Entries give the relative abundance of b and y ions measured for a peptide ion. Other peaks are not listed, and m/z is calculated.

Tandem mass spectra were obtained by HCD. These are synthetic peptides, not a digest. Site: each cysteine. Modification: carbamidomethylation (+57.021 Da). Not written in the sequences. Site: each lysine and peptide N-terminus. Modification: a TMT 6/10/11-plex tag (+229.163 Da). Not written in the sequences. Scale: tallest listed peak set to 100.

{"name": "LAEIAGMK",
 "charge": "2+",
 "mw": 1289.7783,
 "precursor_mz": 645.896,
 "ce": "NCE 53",
 "mass_to_charge": [343.25, 376.28, 414.29, 507.32, 543.33, 564.34, 635.37, 656.42, 727.46, 748.46, 784.48],
 "y": [100, 27, 65, 6, 71, 9, 7, 8, 3, 1, 2],
 "ann": ["b1", "y1", "b2", "y2", "b3", "y3", "y4", "b4", "b5", "y5", "b6"]}

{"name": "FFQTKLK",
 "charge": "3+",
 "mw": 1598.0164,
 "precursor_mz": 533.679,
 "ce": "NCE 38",
 "mass_to_charge": [376.28, 377.24, 423.81, 474.34, 489.36, 524.31, 538.37, 555.84, 611.90, 652.37, 753.41, 846.62, 947.67, 1075.72, 1222.79],
 "y": [78, 66, 17, 30, 52, 31, 39, 37, 100, 18, 8, 3, 5, 2, 2],
 "ann": ["y1", "b1", "y3(2+)", "y4(2+)", "y2", "b2", "y5(2+)", "b5(2+)", "y6(2+)", "b3", "b4", "y3", "y4", "y5", "y6"]}

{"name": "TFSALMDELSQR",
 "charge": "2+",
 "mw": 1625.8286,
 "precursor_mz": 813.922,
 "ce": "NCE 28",
 "mass_to_charge": [175.12, 303.18, 331.22, 390.21, 478.29, 503.29, 565.32, 632.34, 636.36, 747.36, 749.44, 878.40, 880.48, 991.49, 995.51, 1062.52, 1124.55, 1149.56, 1237.63, 1296.63, 1324.67, 1452.72],
 "y": [25, 4, 32, 5, 18, 30, 16, 100, 20, 10, 21, 13, 13, 13, 61, 9, 25, 12, 12, 17, 6, 6],
 "ann": ["y1", "y2", "b1", "y3", "b2", "y4", "b3", "y5", "b4", "y6", "b5", "y7", "b6", "y8", "b7", "y9", "b8", "y10", "b9", "y11", "b10", "b11"]}

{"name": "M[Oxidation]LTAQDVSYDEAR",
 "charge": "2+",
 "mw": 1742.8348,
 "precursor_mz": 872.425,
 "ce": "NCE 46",
 "mass_to_charge": [175.12, 246.16, 375.20, 377.21, 490.23, 490.29, 591.34, 653.29, 662.37, 684.33, 740.32, 790.43, 839.39, 905.46, 954.42, 1082.47, 1153.51, 1254.56, 1367.64],
 "y": [100, 93, 80, 16, 8, 2, 5, 9, 3, 1, 9, 2, 48, 3, 4, 2, 16, 4, 2],
 "ann": ["y1", "y2", "y3", "b1", "y4", "b2", "b3", "y5", "b4", "y12(2+)", "y6", "b5", "y7", "b6", "y8", "y9", "y10", "y11", "y12"]}

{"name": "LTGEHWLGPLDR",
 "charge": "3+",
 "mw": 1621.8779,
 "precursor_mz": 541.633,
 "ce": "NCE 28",
 "mass_to_charge": [175.12, 343.25, 384.22, 428.74, 444.30, 477.26, 497.27, 500.28, 533.80, 557.30, 562.31, 630.37, 670.39, 724.89, 767.42, 856.47],
 "y": [15, 1, 100, 4, 1, 75, 10, 17, 41, 86, 18, 39, 59, 6, 33, 20],
 "ann": ["y1", "b1", "b5(2+)", "y7(2+)", "b2", "b6(2+)", "y8(2+)", "y4", "b7(2+)", "y5", "b8(2+)", "b4", "y6", "b11(2+)", "b5", "y7"]}

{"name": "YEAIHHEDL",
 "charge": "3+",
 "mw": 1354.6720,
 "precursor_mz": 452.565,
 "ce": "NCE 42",
 "mass_to_charge": [132.10, 247.13, 257.12, 393.23, 422.23, 490.76, 513.23, 522.28, 555.28, 593.31, 612.80, 650.29, 706.40, 843.46],
 "y": [18, 14, 2, 47, 2, 1, 7, 100, 1, 84, 1, 2, 51, 16],
 "ann": ["y1", "y2", "y4(2+)", "b1", "b5(2+)", "b6(2+)", "y4", "b2", "b7(2+)", "b3", "b8(2+)", "y5", "b4", "b5"]}

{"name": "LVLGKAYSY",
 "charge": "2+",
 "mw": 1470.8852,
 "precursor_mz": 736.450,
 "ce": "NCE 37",
 "mass_to_charge": [182.08, 269.11, 343.25, 442.32, 485.35, 520.87, 555.41, 602.40, 612.43, 645.91, 860.47, 917.49, 969.69, 1030.58, 1129.65],
 "y": [3, 6, 100, 83, 32, 37, 44, 44, 22, 24, 14, 71, 3, 67, 62],
 "ann": ["y1", "y2", "b1", "b2", "b5(2+)", "b6(2+)", "b3", "b7(2+)", "b4", "b8(2+)", "y5", "y6", "b5", "y7", "y8"]}